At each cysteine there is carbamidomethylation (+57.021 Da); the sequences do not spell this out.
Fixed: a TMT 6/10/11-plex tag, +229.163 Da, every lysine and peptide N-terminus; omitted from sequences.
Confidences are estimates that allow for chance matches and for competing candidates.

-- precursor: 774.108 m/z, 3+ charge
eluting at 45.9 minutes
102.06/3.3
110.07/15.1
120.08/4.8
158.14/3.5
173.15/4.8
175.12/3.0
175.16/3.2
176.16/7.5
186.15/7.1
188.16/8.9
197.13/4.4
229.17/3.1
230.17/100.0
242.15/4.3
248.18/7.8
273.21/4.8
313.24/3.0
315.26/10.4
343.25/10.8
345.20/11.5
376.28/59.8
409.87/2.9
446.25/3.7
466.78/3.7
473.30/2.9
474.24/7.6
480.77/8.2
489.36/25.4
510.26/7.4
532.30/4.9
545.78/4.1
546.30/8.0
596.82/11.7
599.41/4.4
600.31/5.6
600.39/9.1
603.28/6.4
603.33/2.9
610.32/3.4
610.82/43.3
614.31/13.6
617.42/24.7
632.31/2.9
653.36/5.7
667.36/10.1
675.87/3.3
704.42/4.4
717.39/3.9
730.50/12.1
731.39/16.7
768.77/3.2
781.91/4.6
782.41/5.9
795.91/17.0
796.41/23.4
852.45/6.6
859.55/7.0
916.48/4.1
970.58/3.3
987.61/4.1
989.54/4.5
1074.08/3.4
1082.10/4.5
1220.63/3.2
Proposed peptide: DEEKMELQEIQLK (50%) or DEEKMEIQEIQLK (50%)
Measured neutral mass: 2319.302 Da
Ion assignments, assuming the first:
  376.28 y1+
  489.36 y2+
  617.42 y3+
  730.50 y4+
  859.55 y5+
  987.61 y6+
  345.20 b1+
  474.24 b2+
  603.28 b3+
  480.77 b4++
  546.30 b5++
  1220.63 b6+
  610.82 b6++
  667.36 b7++
  731.39 b8++
  795.91 b9++
  852.45 b10++
  916.48 b11++
  599.41 y3-H2O+
  600.39 y3-NH3+
  970.58 y6-NH3+
  446.25 a2+
  242.15 internal-LQ
  102.06 E immonium
  230.17 cleaved tag
  796.41 b9++ isotope

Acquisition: This one is from Mus musculus. Conditions of this sample: strain: C57BL/6 background; material: tibialis anterior muscle; health: mixed: healthy and Duchenne muscular dystrophy models; multiplexed genotypes: wild type, mdx, mdx52 (3 mice each); fraction: IEF fraction 39. enzyme=trypsin. Which instrument and fragmentation? Q Exactive and HCD.